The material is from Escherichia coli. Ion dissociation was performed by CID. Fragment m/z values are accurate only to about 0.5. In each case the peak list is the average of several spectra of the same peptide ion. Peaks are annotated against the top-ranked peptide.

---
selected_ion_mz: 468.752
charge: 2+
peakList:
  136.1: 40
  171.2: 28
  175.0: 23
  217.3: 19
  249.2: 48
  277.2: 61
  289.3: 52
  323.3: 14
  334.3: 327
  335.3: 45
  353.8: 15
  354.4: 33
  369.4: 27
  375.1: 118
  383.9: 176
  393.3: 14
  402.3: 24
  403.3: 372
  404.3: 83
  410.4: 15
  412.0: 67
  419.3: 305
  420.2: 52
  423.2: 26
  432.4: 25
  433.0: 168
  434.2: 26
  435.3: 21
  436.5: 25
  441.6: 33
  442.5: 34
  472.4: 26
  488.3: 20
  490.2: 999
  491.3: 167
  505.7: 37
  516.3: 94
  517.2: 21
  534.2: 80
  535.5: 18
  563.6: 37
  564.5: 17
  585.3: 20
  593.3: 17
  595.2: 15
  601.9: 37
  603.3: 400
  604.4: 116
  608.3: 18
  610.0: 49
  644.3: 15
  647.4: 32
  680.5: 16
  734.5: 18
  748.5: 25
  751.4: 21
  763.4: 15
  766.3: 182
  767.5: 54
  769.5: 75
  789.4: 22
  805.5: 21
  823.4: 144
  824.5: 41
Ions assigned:
ion	m/z
immonium Y	136.1
b2	171.2
y1	175.0
b3	334.3
y6^2+	383.9
y3	403.3
y3 M+1	404.3
y4	490.2
y4 M+1	491.3
b5-18	516.3
b5-18 M+1	517.2
b5	534.2
y5	603.3
y5 M+1	604.4
y6-18	748.5
y6	766.3
y7-18	805.5
y7	823.4
y7 M+1	824.5
Putative peptide: LGYLSPMR, 0.99
Elemental formula: C42H69N11O11S
Monoisotopic mass: 935.4899 Da
Protein's organism: Escherichia coli